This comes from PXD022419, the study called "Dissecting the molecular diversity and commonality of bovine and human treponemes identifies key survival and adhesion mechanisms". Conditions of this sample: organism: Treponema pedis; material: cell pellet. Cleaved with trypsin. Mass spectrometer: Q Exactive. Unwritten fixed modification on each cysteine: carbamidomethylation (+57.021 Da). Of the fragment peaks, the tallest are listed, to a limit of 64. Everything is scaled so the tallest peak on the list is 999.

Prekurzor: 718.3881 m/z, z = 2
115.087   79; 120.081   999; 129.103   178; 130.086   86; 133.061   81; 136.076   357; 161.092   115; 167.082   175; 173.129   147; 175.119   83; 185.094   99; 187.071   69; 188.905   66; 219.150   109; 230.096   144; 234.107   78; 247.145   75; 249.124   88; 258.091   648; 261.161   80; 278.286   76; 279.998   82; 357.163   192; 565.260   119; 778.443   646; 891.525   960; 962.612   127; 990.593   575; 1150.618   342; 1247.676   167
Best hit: TSPCVLFTLIER
Certainty: near certain
PTMs: only the fixed ones | Theoretical neutral mass: 1434.7541 Da | Precursor error: +5.3 ppm | Explained intensity: 69% | Backbone bonds with an ion: 6 of 11 | Protein: Ribosomal RNA small subunit methyltransferase G (gidB, S5ZZI0) | Stretches of unproven order: T1-S2, F7-E11
Fragment ions:
115.087   79 ?; 120.081   999 immonium F; 129.103   178 ?; 130.086   86 ?; 133.061   81 ?; 136.076   357 ?; 161.092   115 a2; 167.082   175 ?; 173.129   147 ?; 175.119   83 y1; 185.094   99 ?; 187.071   69 ?; 188.905   66 ?; 219.150   109 ?; 230.096   144 int(PC-CO); 234.107   78 ?; 247.145   75 ?; 249.124   88 int(FT); 258.091   648 int(PC); 261.161   80 int(LF); 278.286   76 ?; 279.998   82 ?; 357.163   192 ?; 565.260   119 ?; 778.443   646 y6; 891.525   960 y7; 962.612   127 ?; 990.593   575 y8; 1150.618   342 y9; 1247.676   167 y10